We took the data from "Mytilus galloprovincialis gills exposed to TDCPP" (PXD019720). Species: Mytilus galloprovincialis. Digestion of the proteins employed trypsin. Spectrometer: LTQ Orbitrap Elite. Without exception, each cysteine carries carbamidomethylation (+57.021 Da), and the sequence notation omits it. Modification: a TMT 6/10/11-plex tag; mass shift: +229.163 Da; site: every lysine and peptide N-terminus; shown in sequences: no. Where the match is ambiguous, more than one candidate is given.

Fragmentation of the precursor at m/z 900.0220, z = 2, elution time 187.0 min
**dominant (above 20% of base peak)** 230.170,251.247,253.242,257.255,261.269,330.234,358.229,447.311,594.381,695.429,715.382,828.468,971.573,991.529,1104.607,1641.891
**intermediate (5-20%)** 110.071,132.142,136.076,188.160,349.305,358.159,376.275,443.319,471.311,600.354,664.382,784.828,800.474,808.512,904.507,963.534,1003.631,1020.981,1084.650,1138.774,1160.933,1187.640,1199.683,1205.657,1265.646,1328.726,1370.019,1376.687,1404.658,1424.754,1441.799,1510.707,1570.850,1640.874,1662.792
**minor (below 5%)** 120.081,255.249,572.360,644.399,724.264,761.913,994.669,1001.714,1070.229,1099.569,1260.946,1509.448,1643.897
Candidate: QIEDLYLTFAK, probability 99%
Mods: only the fixed ones
Chemical formula: C79[13C]8H137N15[15N]2O23
Calculated mass: 1798.0282 Da
Intensity explained: 55%
Protein match: Spectrin alpha (MGAL_10B045158, A0A8B6D810)
Taxon: Mytilus galloprovincialis
Precursor neutral mass: 1798.029 Da
Residues the ladder does not order: none
Ion assignments: 715.382 = b4, 230.170 = whole tag, 991.529 = b6, 828.468 = b5, 358.229 = b1, 330.234 = a1, 695.429 = y4, 594.381 = y3, 971.573 = y6, 1104.607 = b7, 447.311 = y2, 376.275 = y1, 808.512 = y5, 471.311 = b2, 1084.650 = y7, 1328.726 = y9, 963.534 = a6, 443.319 = a2, 358.159 = internal IED, 1441.799 = y10, 800.474 = a5, 600.354 = b3, 136.076 = imm. Y, 1187.640 = b8-H2O, 1199.683 = y8, 1205.657 = b8, 572.360 = a3, 120.081 = imm. F